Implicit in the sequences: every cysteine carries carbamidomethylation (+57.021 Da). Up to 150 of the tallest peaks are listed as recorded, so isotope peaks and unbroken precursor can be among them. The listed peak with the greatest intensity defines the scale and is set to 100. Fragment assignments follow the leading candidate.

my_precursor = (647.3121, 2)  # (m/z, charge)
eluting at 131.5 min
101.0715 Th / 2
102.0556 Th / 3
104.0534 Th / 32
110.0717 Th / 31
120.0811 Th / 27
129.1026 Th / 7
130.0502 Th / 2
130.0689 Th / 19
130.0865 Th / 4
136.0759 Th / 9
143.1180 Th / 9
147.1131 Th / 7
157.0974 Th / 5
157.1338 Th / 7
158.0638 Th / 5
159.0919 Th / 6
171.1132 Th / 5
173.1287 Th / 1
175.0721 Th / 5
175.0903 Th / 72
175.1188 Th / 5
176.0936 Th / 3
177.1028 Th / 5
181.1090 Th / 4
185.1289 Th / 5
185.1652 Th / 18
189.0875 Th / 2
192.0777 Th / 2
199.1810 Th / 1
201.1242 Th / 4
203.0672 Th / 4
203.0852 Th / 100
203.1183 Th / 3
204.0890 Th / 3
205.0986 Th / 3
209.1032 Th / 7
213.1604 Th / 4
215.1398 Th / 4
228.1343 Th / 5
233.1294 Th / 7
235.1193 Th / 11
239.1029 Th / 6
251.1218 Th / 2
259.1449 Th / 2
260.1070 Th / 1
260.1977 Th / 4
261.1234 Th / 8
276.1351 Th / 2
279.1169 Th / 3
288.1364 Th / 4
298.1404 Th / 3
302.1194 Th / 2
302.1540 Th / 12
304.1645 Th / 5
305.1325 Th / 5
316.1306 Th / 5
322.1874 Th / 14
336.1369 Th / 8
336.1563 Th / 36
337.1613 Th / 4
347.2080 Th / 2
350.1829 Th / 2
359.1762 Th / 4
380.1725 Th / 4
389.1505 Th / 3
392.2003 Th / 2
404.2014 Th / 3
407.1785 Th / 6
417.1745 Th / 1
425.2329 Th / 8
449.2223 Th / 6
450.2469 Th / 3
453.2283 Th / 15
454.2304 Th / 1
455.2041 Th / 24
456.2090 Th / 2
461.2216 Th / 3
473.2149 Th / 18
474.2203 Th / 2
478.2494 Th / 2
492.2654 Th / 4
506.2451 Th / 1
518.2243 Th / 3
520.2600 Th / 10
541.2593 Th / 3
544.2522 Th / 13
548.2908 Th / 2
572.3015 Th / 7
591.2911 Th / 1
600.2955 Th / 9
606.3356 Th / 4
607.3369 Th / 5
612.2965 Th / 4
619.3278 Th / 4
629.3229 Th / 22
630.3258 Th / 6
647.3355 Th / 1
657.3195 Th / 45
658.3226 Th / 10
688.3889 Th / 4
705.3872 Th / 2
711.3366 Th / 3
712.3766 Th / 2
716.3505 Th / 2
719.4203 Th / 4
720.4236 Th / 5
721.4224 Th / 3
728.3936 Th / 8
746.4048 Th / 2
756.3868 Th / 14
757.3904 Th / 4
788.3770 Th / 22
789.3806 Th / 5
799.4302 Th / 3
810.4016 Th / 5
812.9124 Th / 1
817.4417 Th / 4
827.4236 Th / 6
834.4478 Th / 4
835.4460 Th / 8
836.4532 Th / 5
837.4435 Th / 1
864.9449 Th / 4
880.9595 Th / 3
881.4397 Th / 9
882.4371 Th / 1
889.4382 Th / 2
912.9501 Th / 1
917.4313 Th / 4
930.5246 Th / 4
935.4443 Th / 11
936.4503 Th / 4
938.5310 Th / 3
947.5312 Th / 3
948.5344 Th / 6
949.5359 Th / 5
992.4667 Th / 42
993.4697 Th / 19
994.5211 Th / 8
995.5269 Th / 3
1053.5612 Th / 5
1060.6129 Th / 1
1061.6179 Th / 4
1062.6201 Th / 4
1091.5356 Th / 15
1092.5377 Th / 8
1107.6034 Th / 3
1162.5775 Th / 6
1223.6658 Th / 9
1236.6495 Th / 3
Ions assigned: {"104.0534": "imm M", "110.0717": "imm H", "120.0811": "imm F", "129.1026": "int(VG-CO)", "136.0759": "imm Y", "143.1180": "int(AV-CO)", "157.0974": "int(VG)", "157.1338": "int(LA-CO)", "171.1132": "int(AV)", "175.0903": "a2", "176.0936": "a2 isotope", "177.1028": "int(GF-CO)", "181.1090": "int(AH-CO)", "185.1289": "int(LA)", "203.0852": "b2", "204.0890": "b2 isotope", "205.0986": "int(GF)", "209.1032": "int(AH)", "228.1343": "int(AVG)", "233.1294": "int(PY-CO)", "235.1193": "int(HP)", "239.1029": "y2", "251.1218": "int(FM-CO)", "261.1234": "int(PY)", "279.1169": "int(FM)", "302.1540": "b3", "304.1645": "int(VGF)", "322.1874": "int(LAH)", "336.1369": "int(GFM)", "336.1563": "y3", "337.1613": "y3 isotope", "359.1762": "b4", "392.2003": "int(FML)", "449.2223": "int(GFML)", "453.2283": "int(MLAH)", "454.2304": "int(MLAH) isotope", "455.2041": "y4-H2O", "456.2090": "y4-H2O isotope", "473.2149": "y4", "474.2203": "y4 isotope", "478.2494": "a5", "506.2451": "b5", "544.2522": "y5", "788.3770": "y7", "789.3806": "y7 isotope", "935.4443": "y8", "936.4503": "y8 isotope", "992.4667": "y9", "993.4697": "y9 isotope", "1091.5356": "y10", "1092.5377": "y10 isotope", "1162.5775": "y11"}
Suggested sequence: MAVGFMLAHPYG (99%)
Mods: none | Explained intensity: 59% | Bonds covered: 9 of 11 | Observed mass: 1292.610 Da | Order not fixed by the main ion series: M6-L7, Y11-G12

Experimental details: Biological source: Homo sapiens. Conditions of this sample: material: stimulated saliva; extract: LysC and trypsin digest; method: nano-LC C18 reversed phase, Q Exactive HF, top12 DDA HCD. Dissociation method: HCD.